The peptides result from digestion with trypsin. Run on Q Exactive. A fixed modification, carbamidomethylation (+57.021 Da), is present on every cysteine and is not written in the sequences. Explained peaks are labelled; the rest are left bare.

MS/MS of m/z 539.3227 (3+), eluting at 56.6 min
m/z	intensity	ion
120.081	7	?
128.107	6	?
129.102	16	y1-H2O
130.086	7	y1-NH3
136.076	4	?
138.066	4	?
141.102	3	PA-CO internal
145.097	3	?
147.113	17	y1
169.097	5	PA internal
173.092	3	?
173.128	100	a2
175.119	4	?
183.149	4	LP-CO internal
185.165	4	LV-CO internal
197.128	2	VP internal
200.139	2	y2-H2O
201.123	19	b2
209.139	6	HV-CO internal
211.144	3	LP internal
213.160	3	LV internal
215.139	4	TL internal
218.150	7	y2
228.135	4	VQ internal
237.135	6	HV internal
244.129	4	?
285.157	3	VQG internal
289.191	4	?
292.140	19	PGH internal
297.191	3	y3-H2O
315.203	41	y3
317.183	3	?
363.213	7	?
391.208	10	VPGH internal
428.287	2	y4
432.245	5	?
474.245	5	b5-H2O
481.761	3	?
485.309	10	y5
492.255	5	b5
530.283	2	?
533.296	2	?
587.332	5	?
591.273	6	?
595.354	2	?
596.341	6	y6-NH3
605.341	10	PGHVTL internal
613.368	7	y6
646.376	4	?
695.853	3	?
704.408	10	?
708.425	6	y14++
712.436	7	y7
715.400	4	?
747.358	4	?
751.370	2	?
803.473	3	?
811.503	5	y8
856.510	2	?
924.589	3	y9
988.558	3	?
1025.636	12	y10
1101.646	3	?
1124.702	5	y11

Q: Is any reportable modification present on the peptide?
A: None to report.

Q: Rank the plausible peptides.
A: TVPGHVTLVVQGLPAK [very high]
Further peaks fit a co-eluting peptide: KDEAFPAPLITPSTK [z=3] - 244.129 b2 | 432.245 y4 | 533.296 y5 | 591.273 b5 | 646.376 y6 | 856.510 y8